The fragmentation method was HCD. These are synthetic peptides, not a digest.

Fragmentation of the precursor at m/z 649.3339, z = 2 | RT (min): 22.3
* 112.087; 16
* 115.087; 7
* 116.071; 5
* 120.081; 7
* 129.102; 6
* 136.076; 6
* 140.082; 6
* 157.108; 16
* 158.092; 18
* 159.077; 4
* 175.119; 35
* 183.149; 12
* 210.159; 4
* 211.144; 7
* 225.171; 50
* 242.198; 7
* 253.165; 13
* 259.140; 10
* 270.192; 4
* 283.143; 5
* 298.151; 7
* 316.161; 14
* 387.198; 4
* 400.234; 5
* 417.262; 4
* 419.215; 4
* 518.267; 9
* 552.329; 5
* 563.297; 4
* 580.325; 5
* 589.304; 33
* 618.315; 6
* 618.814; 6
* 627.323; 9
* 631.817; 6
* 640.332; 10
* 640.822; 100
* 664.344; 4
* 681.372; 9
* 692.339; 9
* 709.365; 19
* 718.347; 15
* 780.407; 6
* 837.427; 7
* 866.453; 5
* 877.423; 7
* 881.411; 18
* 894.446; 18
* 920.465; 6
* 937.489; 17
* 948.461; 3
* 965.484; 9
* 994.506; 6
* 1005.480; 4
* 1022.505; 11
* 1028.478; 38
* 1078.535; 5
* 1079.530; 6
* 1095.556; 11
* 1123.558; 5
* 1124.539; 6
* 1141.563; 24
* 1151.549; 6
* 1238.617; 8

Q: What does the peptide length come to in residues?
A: 12 residues long.

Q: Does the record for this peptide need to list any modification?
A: No, there is none to report.

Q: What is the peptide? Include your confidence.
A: RIFYEAGGAGTR
ID confidence: near certain

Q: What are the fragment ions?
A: parent-NH3^2+ at 640.822 | y10 at 1028.478 | y1 at 175.119 | y7 at 589.304 | y11 at 1141.563 | b5 at 709.365 | b8 at 894.446 | y9 at 881.411 | y1-NH3 at 158.092 | a9 at 937.489 | y1-H2O at 157.108 | Imm-R-NH3 at 112.087 | y8 at 718.347 | y3-NH3 at 316.161 | b2-NH3 at 253.165 | a11 at 1095.556 | b10 at 1022.505 | y2-NH3 at 259.140 | parent-H2O^2+ at 640.332 | a5 at 681.372 | b9 at 965.484 | y6 at 518.267 | b5-NH3 at 692.339 | Imm-F at 120.081 | a2 at 242.198 | b8-NH3 at 877.423 | b7 at 837.427 | a10 at 994.506 | b6 at 780.407 | Imm-Y at 136.076 | y11-NH3 at 1124.539 | b4 at 580.325 | b3-NH3 at 400.234 | a8 at 866.453 | b11 at 1123.558 | a4 at 552.329 | int. GT at 159.077 | b3 at 417.262 | b10-NH3 at 1005.480 | b2 at 270.192 | b4-NH3 at 563.297 | y4-NH3 at 387.198 | b7^2+ at 419.215 | b9-NH3 at 948.461

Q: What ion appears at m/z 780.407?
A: mz=780.407; ion=b6; description=the first 6 residues (RIFYEA), charge 1+